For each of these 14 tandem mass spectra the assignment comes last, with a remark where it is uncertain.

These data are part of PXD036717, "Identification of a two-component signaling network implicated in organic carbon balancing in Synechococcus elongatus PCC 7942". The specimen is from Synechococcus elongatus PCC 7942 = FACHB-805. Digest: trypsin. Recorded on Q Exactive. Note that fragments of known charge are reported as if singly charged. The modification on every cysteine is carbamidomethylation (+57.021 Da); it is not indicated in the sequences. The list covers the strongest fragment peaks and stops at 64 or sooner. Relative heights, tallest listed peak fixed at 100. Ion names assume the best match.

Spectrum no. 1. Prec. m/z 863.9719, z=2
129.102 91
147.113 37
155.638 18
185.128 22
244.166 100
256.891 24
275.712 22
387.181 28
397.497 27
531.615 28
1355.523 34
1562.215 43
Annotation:
129.102 → y1-H2O
147.113 → y1
185.128 → b2
244.166 → y2
387.181 → b4
Likeliest peptide: LASDLKELGEVQQAPK with an M+1 precursor (90%)
Monoisotopic mass: 1724.9309 Da | Intensity explained: 59%

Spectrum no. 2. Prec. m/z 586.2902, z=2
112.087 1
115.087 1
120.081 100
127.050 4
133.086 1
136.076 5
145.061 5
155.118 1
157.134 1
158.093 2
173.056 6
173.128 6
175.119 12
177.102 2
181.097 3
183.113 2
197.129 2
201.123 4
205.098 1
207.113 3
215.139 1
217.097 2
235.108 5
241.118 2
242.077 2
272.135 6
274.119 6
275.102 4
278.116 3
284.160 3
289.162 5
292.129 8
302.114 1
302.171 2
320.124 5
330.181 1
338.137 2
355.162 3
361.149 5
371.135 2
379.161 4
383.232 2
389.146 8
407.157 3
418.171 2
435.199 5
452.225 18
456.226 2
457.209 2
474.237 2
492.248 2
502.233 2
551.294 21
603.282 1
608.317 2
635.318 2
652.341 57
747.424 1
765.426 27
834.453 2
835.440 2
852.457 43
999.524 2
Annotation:
112.087 → imm(R-NH3)
120.081 → imm(F)
136.076 → imm(Y)
145.061 → a2
158.093 → y1-NH3
173.056 → b2
173.128 → internal SL-CO
175.119 → y1
177.102 → internal GF-CO
183.113 → internal SL-H2O
197.129 → internal LT-H2O
201.123 → internal SL
205.098 → internal GF
207.113 → internal FS-CO
215.139 → internal LT
217.097 → internal FS-H2O
235.108 → internal FS
272.135 → y2-NH3
278.116 → internal YN
284.160 → internal SLT-H2O
289.162 → y2
292.129 → a3
302.114 → b3-H2O
302.171 → internal SLT
320.124 → b3
379.161 → a4
389.146 → b4-H2O
407.157 → b4
435.199 → y3-NH3
452.225 → y3
502.233 → b5-H2O
551.294 → y4
603.282 → b6-H2O
635.318 → y5-NH3
652.341 → y5
765.426 → y6
834.453 → y7-H2O
852.457 → y7
999.524 → y8
Likeliest peptide: N(deam)GFSLTVYNR (99%)
Monoisotopic mass: 1170.5669 Da | Precursor mass error: -0.9 ppm | Intensity explained: 87%

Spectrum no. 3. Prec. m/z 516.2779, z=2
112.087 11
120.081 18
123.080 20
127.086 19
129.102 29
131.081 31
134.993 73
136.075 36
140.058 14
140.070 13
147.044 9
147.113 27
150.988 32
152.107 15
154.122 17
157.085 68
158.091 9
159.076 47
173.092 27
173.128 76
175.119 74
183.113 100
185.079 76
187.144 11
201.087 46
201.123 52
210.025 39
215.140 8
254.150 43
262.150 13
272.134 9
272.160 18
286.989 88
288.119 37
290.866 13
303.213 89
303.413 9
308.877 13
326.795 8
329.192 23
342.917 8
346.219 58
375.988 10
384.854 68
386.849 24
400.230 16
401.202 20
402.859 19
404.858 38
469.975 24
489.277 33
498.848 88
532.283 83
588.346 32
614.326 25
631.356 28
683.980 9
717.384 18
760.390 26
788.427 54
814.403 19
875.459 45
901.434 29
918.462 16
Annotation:
112.087 → imm(R-NH3)
158.091 → y1-NH3
173.128 → a2
175.119 → y1
183.113 → b2-H2O
201.123 → b2
254.150 → b3-H2O
272.160 → b3
288.119 → internal SAE
329.192 → y2-NH3
346.219 → y2
401.202 → b4
532.283 → y4
614.326 → y5-NH3
631.356 → y5
760.390 → y6
814.403 → y7-NH3
901.434 → y8-NH3
918.462 → y8
Likeliest peptide: ISAEVADK(carb)R (90%)
Monoisotopic mass: 1030.5407 Da | Precursor mass error: +0.5 ppm | Intensity explained: 35%

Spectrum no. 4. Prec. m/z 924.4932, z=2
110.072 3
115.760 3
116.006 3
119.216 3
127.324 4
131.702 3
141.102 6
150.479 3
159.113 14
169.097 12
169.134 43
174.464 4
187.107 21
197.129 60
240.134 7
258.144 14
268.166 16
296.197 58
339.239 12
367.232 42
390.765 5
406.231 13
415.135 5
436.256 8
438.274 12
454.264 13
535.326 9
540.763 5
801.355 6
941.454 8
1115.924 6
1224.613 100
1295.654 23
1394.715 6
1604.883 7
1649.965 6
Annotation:
159.113 → a2
169.097 → b2-H2O
169.134 → internal PV-CO
187.107 → b2
197.129 → internal PV
240.134 → b3-H2O
258.144 → b3
268.166 → internal VAP
296.197 → internal PVV
367.232 → internal VAPV
406.231 → y4
436.256 → b5-H2O
454.264 → b5
535.326 → b6-H2O
941.454 → y9
1224.613 → y12
1295.654 → y13
1394.715 → y14
Likeliest peptide: SVAPVVAPSVGTN(deam)YVASTK (80%)

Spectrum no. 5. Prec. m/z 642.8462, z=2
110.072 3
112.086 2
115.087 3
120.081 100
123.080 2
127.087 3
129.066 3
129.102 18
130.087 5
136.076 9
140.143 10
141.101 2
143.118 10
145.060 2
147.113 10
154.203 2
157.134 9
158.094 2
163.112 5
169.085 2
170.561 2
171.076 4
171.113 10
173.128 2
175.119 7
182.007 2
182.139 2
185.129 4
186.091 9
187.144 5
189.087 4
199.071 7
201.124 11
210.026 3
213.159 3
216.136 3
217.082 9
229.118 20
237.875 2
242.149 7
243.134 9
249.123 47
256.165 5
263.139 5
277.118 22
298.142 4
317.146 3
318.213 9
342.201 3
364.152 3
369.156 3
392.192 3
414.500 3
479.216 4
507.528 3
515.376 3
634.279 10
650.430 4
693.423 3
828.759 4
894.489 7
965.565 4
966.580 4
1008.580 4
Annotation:
120.081 → imm(F)
129.102 → y1-H2O
130.087 → y1-NH3
136.076 → imm(Y)
147.113 → y1
189.087 → internal ES-CO
199.071 → internal ES-H2O
201.124 → internal EV-CO
213.159 → internal VL
217.082 → internal ES
229.118 → internal EV
249.123 → a2
263.139 → internal VY
277.118 → b2
318.213 → y2
364.152 → b3
479.216 → internal SEVY
693.423 → y5
1008.580 → y8
Likeliest peptide: FESEVYVLK(carb)K (45%)

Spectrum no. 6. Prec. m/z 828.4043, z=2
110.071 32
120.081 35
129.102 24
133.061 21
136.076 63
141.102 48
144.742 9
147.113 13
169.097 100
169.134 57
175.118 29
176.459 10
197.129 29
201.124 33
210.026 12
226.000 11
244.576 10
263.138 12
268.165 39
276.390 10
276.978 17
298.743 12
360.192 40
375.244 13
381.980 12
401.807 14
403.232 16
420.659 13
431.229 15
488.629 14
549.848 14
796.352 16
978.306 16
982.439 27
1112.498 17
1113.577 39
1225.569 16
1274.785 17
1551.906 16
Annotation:
129.102 → y1-H2O
136.076 → imm(Y)
141.102 → a2
147.113 → y1
169.097 → b2
268.165 → b3
360.192 → internal PVY
403.232 → a4
431.229 → b4
796.352 → y6
982.439 → y8
Likeliest peptide: APVYLESVDQDQYK with an M+1 precursor (90%)
Monoisotopic mass: 1653.7886 Da | Intensity explained: 43%

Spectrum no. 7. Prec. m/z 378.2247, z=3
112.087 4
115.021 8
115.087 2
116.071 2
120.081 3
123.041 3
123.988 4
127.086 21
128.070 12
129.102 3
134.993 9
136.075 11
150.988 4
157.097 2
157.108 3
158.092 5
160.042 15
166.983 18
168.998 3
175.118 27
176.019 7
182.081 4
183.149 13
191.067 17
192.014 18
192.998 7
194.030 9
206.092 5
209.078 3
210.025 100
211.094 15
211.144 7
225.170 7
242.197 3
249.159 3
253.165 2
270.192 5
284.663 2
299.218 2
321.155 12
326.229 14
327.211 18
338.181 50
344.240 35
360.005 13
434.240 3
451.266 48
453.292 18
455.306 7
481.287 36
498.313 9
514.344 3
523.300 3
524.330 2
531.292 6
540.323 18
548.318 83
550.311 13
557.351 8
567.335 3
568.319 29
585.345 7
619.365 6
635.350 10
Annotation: none
Likeliest peptide: no peptide assigned

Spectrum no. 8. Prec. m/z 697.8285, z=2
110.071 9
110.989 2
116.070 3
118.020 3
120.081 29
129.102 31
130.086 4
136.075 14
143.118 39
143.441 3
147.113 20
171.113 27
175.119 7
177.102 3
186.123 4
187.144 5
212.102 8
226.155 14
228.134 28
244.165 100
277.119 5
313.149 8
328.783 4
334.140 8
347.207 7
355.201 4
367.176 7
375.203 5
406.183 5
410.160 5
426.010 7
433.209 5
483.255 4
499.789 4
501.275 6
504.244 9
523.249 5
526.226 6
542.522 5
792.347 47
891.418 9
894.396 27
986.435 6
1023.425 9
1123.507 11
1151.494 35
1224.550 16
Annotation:
120.081 → imm(F)
129.102 → y1-H2O
130.086 → y1-NH3
143.118 → a2
147.113 → y1
171.113 → b2
226.155 → y2-H2O
228.134 → b3
244.165 → y2
277.119 → internal FE
334.140 → internal GFE
347.207 → a4
355.201 → y3-NH3
375.203 → b4
433.209 → internal GFEV
483.255 → y4-H2O
504.244 → b5
792.347 → y7
891.418 → y8
894.396 → b9
1123.507 → a11
1151.494 → b11
1224.550 → y11
Likeliest peptide: VAGFEVPGDEQPK, carrying a sodium ion in place of a proton (+21.982 Da) at an undetermined site (90%)

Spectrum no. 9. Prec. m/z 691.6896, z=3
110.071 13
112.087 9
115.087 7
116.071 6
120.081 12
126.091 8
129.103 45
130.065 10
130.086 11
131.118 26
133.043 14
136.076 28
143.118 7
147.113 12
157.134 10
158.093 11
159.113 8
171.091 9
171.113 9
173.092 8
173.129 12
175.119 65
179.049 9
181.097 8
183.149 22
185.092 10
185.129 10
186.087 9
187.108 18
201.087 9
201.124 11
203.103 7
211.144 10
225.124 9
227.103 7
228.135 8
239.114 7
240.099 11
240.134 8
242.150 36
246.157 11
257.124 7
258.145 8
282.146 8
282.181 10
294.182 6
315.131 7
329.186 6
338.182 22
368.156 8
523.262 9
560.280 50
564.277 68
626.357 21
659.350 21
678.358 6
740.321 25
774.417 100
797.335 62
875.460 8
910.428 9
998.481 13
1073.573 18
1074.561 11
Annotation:
112.087 → imm(R-NH3)
136.076 → imm(Y)
158.093 → y1-NH3
175.119 → y1
225.124 → b2-NH3
242.150 → b2
338.182 → y2
564.277 → y4
659.350 → y5-H2O
774.417 → y6
875.460 → y7
998.481 → b8
1073.573 → y9
Likeliest peptide: LQQQQEKDPTTPLPEYR with an M+2 precursor (90%)
Monoisotopic mass: 2070.0382 Da | Intensity explained: 38%

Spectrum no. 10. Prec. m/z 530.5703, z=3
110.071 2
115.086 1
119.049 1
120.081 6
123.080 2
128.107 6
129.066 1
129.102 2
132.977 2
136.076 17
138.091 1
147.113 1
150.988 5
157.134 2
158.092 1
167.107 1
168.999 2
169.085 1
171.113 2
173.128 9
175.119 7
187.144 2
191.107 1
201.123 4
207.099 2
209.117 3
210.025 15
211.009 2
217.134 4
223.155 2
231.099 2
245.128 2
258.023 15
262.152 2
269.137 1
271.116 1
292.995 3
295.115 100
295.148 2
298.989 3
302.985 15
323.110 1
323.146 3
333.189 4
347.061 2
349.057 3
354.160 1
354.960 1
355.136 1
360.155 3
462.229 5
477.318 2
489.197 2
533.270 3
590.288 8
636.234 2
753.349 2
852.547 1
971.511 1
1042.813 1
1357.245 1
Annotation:
120.081 → imm(F)
136.076 → imm(Y)
158.092 → y1-NH3
173.128 → a2
175.119 → y1
201.123 → b2
245.128 → y2-NH3
262.152 → y2
333.189 → y3
360.155 → internal PFD
462.229 → y4
489.197 → internal PFDE
533.270 → y5
590.288 → y6
636.234 → internal PFDEM(ox)
753.349 → y7
Likeliest peptide: VTPFDEM(ox)YGAEASR with an M+1 precursor (98%)
Monoisotopic mass: 1587.6875 Da | Intensity explained: 26%

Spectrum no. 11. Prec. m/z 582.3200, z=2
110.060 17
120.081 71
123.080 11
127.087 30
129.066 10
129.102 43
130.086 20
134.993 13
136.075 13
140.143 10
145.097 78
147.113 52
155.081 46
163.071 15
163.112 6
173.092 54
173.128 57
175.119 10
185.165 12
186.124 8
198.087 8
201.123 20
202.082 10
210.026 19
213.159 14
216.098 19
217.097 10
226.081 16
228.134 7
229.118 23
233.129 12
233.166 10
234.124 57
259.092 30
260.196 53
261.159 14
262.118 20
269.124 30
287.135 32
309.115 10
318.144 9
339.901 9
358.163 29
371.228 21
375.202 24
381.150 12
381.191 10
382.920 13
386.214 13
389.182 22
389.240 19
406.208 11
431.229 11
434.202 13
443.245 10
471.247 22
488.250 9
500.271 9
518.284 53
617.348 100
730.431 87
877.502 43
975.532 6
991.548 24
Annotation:
120.081 → imm(F)
129.102 → y1-H2O
130.086 → y1-NH3
145.097 → a2
147.113 → y1
155.081 → b2-H2O
173.092 → b2
185.165 → internal LV-CO
198.087 → internal TN-H2O
201.123 → internal VE-CO
213.159 → internal LV
216.098 → internal TN
229.118 → internal VE
233.166 → internal FL-CO
234.124 → internal NF-CO
259.092 → internal EQ(deam)
260.196 → y2
261.159 → internal FL
262.118 → internal NF
269.124 → b3-H2O
287.135 → b3
358.163 → internal VEQ(deam)
371.228 → y3-H2O
375.202 → internal NFL
389.240 → y3
406.208 → a4
434.202 → b4
471.247 → internal LVEQ(deam)
500.271 → y4-H2O
518.284 → y4
617.348 → y5
730.431 → y6
877.502 → y7
991.548 → y8
Likeliest peptide: ATNFLVEQ(deam)IK (99%)
Monoisotopic mass: 1162.6234 Da | Precursor mass error: +1.8 ppm | Intensity explained: 74%

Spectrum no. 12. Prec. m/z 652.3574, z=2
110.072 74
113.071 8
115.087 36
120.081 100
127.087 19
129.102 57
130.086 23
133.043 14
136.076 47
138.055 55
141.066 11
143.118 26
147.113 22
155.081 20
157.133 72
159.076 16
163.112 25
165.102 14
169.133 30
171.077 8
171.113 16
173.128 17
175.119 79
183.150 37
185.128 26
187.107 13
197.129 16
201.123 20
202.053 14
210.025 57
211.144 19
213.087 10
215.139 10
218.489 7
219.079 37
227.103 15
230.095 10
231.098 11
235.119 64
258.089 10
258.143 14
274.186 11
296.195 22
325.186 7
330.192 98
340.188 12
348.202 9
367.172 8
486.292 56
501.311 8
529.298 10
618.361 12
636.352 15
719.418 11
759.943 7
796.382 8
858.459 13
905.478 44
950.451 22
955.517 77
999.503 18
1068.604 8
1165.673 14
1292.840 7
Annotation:
110.072 → imm(H)
175.119 → y1
235.119 → b2
330.192 → b3-H2O
348.202 → b3
501.311 → y5
529.298 → b10²⁺
858.459 → y8
955.517 → y9
1068.604 → y10
1165.673 → y11
Likeliest peptide: HPLPDIEALAAR with an M+1 precursor (90%)
Monoisotopic mass: 1301.7092 Da | Intensity explained: 27%

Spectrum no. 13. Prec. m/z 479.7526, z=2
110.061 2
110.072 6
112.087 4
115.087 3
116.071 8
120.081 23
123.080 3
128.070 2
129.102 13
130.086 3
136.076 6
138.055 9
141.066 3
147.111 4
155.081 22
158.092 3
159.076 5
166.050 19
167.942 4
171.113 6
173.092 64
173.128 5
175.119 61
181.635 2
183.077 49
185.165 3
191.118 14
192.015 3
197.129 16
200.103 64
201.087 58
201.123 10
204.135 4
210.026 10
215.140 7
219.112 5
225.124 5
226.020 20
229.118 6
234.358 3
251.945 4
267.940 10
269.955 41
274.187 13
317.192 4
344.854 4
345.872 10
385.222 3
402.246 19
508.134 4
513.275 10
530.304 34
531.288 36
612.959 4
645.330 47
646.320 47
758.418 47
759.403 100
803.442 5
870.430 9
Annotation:
112.087 → imm(R-NH3)
158.092 → y1-NH3
175.119 → y1
183.077 → b2-NH3
200.103 → b2
201.123 → internal LD-CO
229.118 → internal LD
274.187 → y2
385.222 → y3-NH3
402.246 → y3
513.275 → y4-H2O
531.288 → y4
646.320 → y5
759.403 → y6
870.430 → y7-NH3
Likeliest peptide: AQLDQ(deam)QVR (95%)
Monoisotopic mass: 957.4880 Da | Precursor mass error: +2.8 ppm | Intensity explained: 43%

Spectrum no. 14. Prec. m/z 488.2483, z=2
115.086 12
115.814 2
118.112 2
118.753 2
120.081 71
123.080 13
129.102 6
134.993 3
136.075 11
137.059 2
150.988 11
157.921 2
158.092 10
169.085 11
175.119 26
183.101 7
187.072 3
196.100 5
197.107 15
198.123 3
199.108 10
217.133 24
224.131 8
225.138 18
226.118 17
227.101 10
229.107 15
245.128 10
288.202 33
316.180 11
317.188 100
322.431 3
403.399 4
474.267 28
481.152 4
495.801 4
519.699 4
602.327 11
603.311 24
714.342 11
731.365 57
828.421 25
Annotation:
120.081 → imm(F)
158.092 → y1-NH3
175.119 → y1
187.072 → internal Q(deam)G
198.123 → internal PQ-CO
217.133 → a2
226.118 → internal PQ
245.128 → b2
288.202 → y2
474.267 → y4
603.311 → y5
714.342 → y6-NH3
731.365 → y6
828.421 → y7
Likeliest peptide: FPQQ(deam)GELR (75%) / FPQ(deam)QGELR (25%)
The fragments leave the site open.